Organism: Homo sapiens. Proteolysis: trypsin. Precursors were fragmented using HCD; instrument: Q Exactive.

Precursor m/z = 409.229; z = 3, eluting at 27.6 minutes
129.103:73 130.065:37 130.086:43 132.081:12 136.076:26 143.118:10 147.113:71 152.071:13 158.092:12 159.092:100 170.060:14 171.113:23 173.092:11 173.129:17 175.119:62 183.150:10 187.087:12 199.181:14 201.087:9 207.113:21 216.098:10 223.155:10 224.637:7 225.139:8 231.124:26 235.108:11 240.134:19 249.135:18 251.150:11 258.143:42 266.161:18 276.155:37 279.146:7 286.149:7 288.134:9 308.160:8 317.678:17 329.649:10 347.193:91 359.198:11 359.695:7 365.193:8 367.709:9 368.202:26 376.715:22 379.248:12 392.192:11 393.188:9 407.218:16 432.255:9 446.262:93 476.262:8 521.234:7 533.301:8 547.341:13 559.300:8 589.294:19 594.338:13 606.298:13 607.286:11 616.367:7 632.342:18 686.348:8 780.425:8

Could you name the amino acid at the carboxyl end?
Lysine [K].

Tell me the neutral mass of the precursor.
Mass (neutral) 1224.665 Da, computed as (m/z − 1.00728) × 3.

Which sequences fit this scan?
1. KHINTWVAEK (prob. 0.99)

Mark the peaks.
129.103: y1-H2O, 130.086: y1-NH3, 143.118: int. VA-CO, 147.113: y1, 159.092: imm. W, 171.113: int. VA, 173.092: int. AE-CO, 201.087: int. AE, 216.098: int. NT, 223.155: int. HI-CO, 249.135: b2-NH3, 251.150: int. HI, 258.143: y2-H2O, 266.161: b2, 276.155: y2, 288.134: int. TW, 308.160: y5-NH3++, 347.193: y3, 365.193: int. HIN, 379.248: b3, 446.262: y4, 476.262: b4-NH3, 594.338: b5, 632.342: y5

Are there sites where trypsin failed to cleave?
Yes: after K1 (1 in all).

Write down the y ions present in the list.
y1, y2, y3, y4 and y5.

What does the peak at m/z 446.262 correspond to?
The peak at m/z 446.262 is y4: the last 4 residues (VAEK), charge 1+.

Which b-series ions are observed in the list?
b2, b3 and b5.